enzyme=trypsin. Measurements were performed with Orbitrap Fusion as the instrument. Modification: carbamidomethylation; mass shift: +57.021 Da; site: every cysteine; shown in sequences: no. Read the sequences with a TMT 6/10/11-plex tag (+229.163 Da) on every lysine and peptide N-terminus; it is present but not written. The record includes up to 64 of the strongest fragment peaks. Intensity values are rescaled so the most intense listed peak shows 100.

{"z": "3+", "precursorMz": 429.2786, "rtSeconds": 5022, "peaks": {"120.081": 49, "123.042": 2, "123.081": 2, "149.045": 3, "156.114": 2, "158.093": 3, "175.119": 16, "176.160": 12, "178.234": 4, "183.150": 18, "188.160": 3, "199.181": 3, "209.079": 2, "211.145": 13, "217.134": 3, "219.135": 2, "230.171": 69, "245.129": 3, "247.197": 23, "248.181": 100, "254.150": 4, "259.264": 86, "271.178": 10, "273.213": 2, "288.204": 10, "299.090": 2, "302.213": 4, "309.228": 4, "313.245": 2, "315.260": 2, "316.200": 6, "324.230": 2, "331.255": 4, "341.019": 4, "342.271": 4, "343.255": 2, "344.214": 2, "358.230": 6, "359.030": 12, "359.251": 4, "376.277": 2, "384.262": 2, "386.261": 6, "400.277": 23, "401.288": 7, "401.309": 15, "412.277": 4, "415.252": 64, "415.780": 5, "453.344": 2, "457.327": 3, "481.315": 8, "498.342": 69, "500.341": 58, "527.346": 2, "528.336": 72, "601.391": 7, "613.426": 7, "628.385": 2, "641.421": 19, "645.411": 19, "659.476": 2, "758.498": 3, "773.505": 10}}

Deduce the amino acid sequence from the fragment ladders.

From precursor m/z 429.2786 and charge 3+, the neutral mass comes to 1284.814 Da.

y ladder from the C-terminus, baseline water + proton = 19.018:
y1 175.119: +156.101 = R
y2 288.204: +113.085 = L/I
y3 401.288: +113.084 = L/I
y4 498.342: +97.054 = P
y5 645.411: +147.069 = F
y6 758.498: +113.087 = L/I
Difference between MH+ and the last y ion: 527.32 = an unresolved gap

b-ion ladder, read starting at the N-terminus, from a single proton (1.007):
b? 358.230: +357.223 = a mass that would fit Q, or A + G, after taking off the terminal +229.16
b? 415.252: +57.022 = G
b? 528.336: +113.084 = L/I
b? 641.421: +113.085 = L/I

The steps fix [357.223 Da]GLLFPLLR, where a mass stands for residues that they leave open. L = Leu or Ile.

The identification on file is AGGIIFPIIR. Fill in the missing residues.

[TMT6plex]-AG weighs 357.222, for the gap of 357.223.
Whole peptide: calculated 1284.812 Da, measured 1284.814.

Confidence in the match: 0.99
Matched peaks:
175.119  y1
288.204  y2
401.288  y3
498.342  y4
645.411  y5
758.498  y6
358.230  b2
415.252  b3
528.336  b4
641.421  b5
158.093  y1-NH3
271.178  y2-NH3
384.262  y3-NH3
481.315  y4-NH3
628.385  y5-NH3
273.213  a1
500.341  a4
613.426  a5
324.230  internal-PII
120.081  imm F
230.171  whole tag